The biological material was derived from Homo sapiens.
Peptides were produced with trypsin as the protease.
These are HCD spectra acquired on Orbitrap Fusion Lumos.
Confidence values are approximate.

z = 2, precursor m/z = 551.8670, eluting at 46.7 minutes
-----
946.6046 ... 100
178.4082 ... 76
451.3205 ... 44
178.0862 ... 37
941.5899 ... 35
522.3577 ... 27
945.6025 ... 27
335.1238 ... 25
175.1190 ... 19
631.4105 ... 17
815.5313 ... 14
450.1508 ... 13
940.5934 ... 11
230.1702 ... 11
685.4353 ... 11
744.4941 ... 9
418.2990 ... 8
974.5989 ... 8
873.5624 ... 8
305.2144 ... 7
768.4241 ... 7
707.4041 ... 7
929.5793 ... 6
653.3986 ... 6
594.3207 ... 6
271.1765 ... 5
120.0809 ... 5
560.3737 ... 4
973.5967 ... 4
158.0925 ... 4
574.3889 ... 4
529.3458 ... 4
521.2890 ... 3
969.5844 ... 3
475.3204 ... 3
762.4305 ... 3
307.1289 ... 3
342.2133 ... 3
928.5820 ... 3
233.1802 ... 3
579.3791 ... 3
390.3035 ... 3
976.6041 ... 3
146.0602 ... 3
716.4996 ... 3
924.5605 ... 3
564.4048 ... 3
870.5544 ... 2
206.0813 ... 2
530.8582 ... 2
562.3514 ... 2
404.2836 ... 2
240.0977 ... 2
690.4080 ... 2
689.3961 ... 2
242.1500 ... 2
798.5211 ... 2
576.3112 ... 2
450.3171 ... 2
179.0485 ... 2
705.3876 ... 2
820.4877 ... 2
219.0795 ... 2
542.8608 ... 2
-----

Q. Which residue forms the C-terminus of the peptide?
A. Arginine (R).

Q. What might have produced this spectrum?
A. [TMTpro]-LGVGIALR
Estimated confidence: very high, 99%

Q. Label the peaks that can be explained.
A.
175.12: y1
529.35: y5
685.44: y7
418.30: b1
475.32: b2
574.39: b3
631.41: b4
744.49: b5
815.53: b6
158.09: y1-NH3
271.18: y2-NH3
342.21: y3-NH3
390.30: a1
716.50: a5
542.86: precursor-H2O(2+)
305.21: intact tag

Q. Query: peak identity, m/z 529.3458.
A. The peak at m/z 529.3458 comes from y5, that is, the last 5 residues (GIALR), charge 1+.

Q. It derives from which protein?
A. Fatty acid-binding protein 5 (FABP5, Q01469), residues 26 to 33.